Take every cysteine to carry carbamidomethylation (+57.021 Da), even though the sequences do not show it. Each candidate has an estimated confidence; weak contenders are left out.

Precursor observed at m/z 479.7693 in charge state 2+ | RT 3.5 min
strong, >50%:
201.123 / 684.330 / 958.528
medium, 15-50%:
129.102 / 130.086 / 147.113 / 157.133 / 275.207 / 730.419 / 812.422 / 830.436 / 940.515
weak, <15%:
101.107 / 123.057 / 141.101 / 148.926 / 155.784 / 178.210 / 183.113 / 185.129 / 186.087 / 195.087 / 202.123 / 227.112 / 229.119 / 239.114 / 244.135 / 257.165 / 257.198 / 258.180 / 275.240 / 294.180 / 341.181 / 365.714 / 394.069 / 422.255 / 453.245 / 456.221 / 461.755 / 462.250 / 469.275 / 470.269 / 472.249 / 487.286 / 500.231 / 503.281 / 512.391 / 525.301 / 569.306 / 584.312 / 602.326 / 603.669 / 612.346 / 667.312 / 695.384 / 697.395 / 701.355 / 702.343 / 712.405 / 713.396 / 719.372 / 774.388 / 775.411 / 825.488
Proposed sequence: no peptide assigned

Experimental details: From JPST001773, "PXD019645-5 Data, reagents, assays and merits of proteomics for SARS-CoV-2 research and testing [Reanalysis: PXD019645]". Enzyme: trypsin. Instrument: Orbitrap Fusion Lumos.